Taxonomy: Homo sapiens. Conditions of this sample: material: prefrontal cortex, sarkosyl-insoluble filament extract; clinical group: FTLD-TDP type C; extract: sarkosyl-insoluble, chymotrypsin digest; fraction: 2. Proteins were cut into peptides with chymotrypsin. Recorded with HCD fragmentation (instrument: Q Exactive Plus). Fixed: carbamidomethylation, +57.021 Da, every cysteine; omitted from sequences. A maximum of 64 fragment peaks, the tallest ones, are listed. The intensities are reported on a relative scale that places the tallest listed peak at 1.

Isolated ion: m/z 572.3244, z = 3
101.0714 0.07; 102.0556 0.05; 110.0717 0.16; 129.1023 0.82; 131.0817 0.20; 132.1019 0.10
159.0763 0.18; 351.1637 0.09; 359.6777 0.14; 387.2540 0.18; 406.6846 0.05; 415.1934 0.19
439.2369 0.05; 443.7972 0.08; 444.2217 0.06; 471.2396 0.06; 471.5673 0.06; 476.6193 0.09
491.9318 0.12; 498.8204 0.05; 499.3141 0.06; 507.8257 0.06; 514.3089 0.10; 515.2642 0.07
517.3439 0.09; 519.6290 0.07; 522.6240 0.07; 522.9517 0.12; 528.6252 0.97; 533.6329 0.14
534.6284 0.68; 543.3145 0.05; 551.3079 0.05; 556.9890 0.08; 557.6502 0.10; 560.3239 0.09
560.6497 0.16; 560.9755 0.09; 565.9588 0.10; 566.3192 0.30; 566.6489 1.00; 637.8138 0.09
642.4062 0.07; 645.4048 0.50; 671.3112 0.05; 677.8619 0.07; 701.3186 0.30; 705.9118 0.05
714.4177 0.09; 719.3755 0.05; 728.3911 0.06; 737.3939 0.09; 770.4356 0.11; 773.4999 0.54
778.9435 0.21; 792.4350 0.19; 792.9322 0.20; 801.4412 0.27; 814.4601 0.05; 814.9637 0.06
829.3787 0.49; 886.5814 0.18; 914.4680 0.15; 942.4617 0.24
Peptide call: SAERQEQIKQRTKL
Est. probability: 0.99
Mods: none | Molecular formula: C71H127N25O24 | Theoretical neutral mass: 1713.9486 Da | Precursor mass error: +1.6 ppm | Organism: Homo sapiens
Peak labels:
| m/z | ion |
|---|---|
| 101.0714 | imm. Q |
| 102.0556 | imm. E |
| 131.0817 | a2+ |
| 132.1019 | y1+ |
| 159.0763 | b2+ |
| 351.1637 | b6++ |
| 387.2540 | y6++ |
| 406.6846 | b7-NH3++ |
| 415.1934 | b7++ |
| 443.7972 | y7++ |
| 444.2217 | b4+ |
| 476.6193 | y11+++ |
| 498.8204 | y8-H2O++ |
| 499.3141 | y8-NH3++ |
| 507.8257 | y8++ |
| 514.3089 | int. KQRT |
| 517.3439 | y4+ |
| 543.3145 | y13+++ |
| 566.3192 | precursor-H2O+++ |
| 566.6489 | precursor-NH3+++ |
| 645.4048 | y5+ |
| 677.8619 | b11++ |
| 701.3186 | b6+ |
| 705.9118 | y11-NH3++ |
| 714.4177 | y11++ |
| 719.3755 | b12-H2O++ |
| 728.3911 | b12++ |
| 770.4356 | y12-NH3++ |
| 773.4999 | y6+ |
| 778.9435 | y12++ |
| 792.4350 | b13++ |
| 792.9322 | b13++ 13C |
| 814.4601 | y13++ |
| 814.9637 | y13++ 13C |
| 829.3787 | b7+ |
| 886.5814 | y7+ |
| 914.4680 | a8+ |
| 942.4617 | b8+ |